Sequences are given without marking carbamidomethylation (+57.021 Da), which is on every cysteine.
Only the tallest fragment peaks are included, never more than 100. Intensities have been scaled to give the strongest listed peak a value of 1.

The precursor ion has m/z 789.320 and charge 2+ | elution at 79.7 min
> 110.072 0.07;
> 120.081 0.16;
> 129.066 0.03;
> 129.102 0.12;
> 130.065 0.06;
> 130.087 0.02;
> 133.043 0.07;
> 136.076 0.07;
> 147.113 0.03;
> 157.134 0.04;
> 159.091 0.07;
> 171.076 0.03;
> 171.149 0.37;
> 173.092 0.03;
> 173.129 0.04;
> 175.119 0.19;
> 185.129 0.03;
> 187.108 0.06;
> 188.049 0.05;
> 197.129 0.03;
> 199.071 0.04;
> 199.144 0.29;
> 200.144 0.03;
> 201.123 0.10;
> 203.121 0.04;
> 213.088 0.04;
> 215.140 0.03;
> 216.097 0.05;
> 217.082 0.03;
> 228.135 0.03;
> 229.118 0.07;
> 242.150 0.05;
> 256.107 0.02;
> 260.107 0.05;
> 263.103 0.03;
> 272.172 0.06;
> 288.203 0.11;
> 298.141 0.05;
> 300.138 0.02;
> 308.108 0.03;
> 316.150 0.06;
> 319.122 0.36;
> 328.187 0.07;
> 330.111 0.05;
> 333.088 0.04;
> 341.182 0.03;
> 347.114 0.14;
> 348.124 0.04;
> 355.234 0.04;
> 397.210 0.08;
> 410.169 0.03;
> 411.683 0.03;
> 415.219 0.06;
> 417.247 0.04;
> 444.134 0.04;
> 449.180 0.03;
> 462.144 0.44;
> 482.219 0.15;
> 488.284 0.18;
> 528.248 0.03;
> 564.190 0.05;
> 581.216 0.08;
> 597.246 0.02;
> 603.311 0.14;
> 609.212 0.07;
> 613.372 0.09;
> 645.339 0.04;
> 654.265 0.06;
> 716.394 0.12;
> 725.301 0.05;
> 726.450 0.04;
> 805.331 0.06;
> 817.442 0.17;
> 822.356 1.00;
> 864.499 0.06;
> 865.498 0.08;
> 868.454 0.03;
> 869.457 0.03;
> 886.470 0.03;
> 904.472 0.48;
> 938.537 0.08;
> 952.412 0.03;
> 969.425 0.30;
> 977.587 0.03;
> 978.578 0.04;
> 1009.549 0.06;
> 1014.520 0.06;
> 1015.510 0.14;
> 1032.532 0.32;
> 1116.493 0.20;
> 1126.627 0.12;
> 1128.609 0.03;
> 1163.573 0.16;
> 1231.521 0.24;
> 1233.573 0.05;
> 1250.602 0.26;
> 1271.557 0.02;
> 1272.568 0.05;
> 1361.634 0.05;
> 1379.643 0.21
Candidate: CWDFFPAGDCFR 0.99
Modifications: only the fixed ones
Elemental formula: C72H92N18O19S2
Calculated mass: 1576.6228 Da
Bond coverage: 9 of 11
Order taken from the database: C1-W2, C10-F11
Matched peaks:
| m/z | ion |
|---|---|
| 175.119 | y1 |
| 482.219 | y3 |
| 597.246 | y4 |
| 654.265 | y5 |
| 725.301 | y6 |
| 822.356 | y7 |
| 411.683 | y7 2+ |
| 969.425 | y8 |
| 1116.493 | y9 |
| 1231.521 | y10 |
| 347.114 | b2 |
| 462.144 | b3 |
| 609.212 | b4 |
| 805.331 | y7-NH3 |
| 444.134 | b3-H2O |
| 133.043 | a1 |
| 319.122 | a2 |
| 581.216 | a4 |
| 333.088 | int(GDC) |
| 410.169 | int(DFF) |
| 449.180 | int(WDF) |
| 120.081 | F immonium |
| 159.091 | W immonium |
Likely interfering peptide: VVESMQSTLDAEIR (2+), giving b2 199.144, y2 288.203, b3 328.187, b4 415.219, y3 417.247, y4 488.284, y5 603.311, y6 716.394, y7 817.442, y8 904.472, y9 1032.532, y10 1163.573, y11 1250.602, y12 1379.643

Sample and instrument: Origin (species): Mus musculus. Enzymatic digestion was performed using trypsin. How were the spectra acquired? On Q Exactive HF, using HCD.